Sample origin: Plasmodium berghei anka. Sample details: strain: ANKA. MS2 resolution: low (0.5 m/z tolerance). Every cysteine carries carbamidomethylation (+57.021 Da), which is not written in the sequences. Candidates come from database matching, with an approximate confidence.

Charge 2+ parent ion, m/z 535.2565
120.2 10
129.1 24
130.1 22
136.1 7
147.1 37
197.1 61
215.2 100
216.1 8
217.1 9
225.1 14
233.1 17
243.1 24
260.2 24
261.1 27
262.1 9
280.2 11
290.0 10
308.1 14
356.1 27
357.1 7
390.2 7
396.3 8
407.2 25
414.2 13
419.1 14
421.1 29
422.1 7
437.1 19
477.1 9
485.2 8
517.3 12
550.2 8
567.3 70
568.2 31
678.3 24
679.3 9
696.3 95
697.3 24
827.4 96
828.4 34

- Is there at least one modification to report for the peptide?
  The answer is no.

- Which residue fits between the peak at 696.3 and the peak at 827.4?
  Gap of 131.1 observed, consistent with residue mass 131.0 for methionine (M).

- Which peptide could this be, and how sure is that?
  * ELMECFLK (prob. 99%)

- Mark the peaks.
  120.2 = F immonium; 129.1 = y1-H2O; 147.1 = y1; 215.2 = a2; 225.1 = b2-H2O; 243.1 = b2; 260.2 = y2; 356.1 = b3-H2O; 390.2 = y3-NH3; 407.2 = y3; 414.2 = y6++; 485.2 = b4-H2O; 567.3 = y4; 568.2 = y4 isotope; 696.3 = y5; 697.3 = y5 isotope; 827.4 = y6; 828.4 = y6 isotope